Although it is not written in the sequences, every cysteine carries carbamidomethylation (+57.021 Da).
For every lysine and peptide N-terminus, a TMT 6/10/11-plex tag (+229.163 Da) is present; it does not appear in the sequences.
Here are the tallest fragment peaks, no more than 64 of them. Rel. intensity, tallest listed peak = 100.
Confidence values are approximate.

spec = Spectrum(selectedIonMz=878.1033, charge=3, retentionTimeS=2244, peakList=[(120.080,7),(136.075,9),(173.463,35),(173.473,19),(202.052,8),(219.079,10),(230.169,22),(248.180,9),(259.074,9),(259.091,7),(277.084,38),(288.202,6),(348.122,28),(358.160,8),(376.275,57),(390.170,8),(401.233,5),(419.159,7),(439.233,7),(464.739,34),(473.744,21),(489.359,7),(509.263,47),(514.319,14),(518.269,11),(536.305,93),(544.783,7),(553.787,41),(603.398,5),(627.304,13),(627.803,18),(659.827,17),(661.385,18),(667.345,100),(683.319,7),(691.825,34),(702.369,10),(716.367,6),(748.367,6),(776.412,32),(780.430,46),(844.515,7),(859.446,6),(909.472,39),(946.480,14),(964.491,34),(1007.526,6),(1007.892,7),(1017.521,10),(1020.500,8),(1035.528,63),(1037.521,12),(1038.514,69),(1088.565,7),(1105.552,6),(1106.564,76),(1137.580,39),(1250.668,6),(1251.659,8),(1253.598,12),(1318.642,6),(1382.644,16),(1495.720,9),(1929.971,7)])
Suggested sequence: GNLFDTSAAM(ox)ELVEELMCK (prob. 0.99)
Mods: oxidation on M10
Chemical formula: C107[13C]8H188N24[15N]2O37S3
Backbone bonds with an ion: 16 of 18
Observed mass: 2631.288 Da
Peak labels: 120.080 is immonium F; 219.079 is int AM(ox); 230.169 is whole tag; 259.074 is int M(ox)E-H2O; 259.091 is int EE; 277.084 is int M(ox)E; 348.122 is int AM(ox)E; 358.160 is int VEE; 376.275 is y(1)+; 390.170 is int M(ox)EL; 401.233 is b(2)+; 419.159 is int AAM(ox)E; 514.319 is b(3)+; 536.305 is y(2)+; 661.385 is b(4)+; 667.345 is y(3)+; 776.412 is b(5)+; 780.430 is y(4)+; 859.446 is b(6)-H2O+; 909.472 is y(5)+; 946.480 is b(7)-H2O+; 964.491 is b(7)+; 1007.526 is a(8)+; 1017.521 is b(8)-H2O+; 1020.500 is y(6)-H2O+; 1035.528 is b(8)+; 1038.514 is y(6)+; 1106.564 is b(9)+; 1137.580 is y(7)+; 1250.668 is y(8)+; 1253.598 is b(10)+; 1318.642 is b(11)-CH4SO+; 1382.644 is b(11)+; 1495.720 is b(12)+

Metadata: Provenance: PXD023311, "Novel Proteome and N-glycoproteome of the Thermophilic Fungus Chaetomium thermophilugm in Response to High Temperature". The sample was taken from Thermochaetoides thermophila. Conditions of this sample: strain: CGMCC 3.17990; material: mycelium; medium: CCM medium; time: 3 days growth; temperature: 30, 50 and 55 °C mixed in one TMT set; fraction: 9. Enzymatic digestion was performed using trypsin. Instrument: Q Exactive Plus (fragmentation by HCD).